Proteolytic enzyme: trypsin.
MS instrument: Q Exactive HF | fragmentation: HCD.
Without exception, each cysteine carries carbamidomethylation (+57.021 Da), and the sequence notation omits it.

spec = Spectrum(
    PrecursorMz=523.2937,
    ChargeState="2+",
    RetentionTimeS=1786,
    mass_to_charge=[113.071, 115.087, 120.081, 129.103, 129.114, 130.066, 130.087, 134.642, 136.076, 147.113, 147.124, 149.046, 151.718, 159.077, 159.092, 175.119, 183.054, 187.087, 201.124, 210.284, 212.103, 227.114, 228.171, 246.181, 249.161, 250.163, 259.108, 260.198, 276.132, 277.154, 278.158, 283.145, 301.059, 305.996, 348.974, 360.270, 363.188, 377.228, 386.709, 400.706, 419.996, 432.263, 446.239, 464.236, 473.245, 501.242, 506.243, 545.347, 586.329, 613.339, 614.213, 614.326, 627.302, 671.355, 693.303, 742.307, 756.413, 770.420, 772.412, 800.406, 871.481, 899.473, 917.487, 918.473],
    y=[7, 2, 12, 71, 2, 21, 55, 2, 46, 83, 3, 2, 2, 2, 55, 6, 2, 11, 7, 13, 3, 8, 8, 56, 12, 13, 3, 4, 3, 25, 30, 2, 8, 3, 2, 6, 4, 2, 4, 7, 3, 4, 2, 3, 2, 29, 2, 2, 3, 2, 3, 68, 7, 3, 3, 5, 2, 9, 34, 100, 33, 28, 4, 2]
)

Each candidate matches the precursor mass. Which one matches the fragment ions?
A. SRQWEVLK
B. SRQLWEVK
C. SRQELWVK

Option C. Matches (b and y ions) = 3 for A, 6 for B and 9 for C.

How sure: 90%
Peak assignments: 147.113 is y1; 246.181 is y2; 432.263 is y3; 545.347 is y4; 501.242 is b4; 614.326 is b5; 800.406 is b6; 400.706 is b6^2+; 899.473 is b7; 129.103 is y1-18; 130.087 is y1-17; 228.171 is y2-18; 227.114 is b2-17; 473.245 is a4; 586.329 is a5; 772.412 is a6; 871.481 is a7; 129.114 is immonium R; 159.092 is immonium W